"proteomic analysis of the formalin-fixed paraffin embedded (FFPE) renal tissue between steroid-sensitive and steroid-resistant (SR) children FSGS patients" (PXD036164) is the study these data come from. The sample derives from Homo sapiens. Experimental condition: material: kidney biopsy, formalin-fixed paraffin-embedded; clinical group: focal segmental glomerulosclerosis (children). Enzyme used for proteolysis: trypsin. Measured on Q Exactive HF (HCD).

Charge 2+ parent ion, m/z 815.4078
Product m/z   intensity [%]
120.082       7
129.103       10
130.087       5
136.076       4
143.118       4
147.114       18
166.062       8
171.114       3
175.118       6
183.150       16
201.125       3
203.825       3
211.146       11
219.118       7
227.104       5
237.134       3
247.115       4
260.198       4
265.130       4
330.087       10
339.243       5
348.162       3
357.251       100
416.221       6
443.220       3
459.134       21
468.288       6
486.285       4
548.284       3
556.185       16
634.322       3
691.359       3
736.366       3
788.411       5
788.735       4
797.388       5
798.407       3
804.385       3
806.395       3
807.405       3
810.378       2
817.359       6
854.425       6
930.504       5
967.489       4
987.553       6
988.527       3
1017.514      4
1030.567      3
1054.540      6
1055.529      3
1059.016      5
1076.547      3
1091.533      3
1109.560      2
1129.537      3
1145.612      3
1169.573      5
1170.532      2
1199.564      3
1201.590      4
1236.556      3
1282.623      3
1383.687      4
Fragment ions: 120.082: immonium F | 136.076: immonium Y | 175.118: y1+ | 219.118: a2+ | 247.115: b2+ | 348.162: b3+ | 416.221: y4+ | 691.359: y6+ | 806.395: parent-H2O++ | 854.425: y7+ | 967.489: y8+ | 1054.540: y9+ | 1169.573: y10+ | 1282.623: y11+ | 1383.687: y12+
Likeliest peptide: M[Oxidation]VTLDSIYFQPGSR, 99%
Formula: C72H112N18O23S; Theoretical neutral mass: 1628.7868 Da; Bonds covered: 9 of 13; Protein: FRAS1-related extracellular matrix protein 2 (FREM2, Q5SZK8); Location: 2464-2477; Measured neutral mass: 1628.801 Da; Residues whose order the peaks leave open: M1-V2, F9-Q10, P11-S13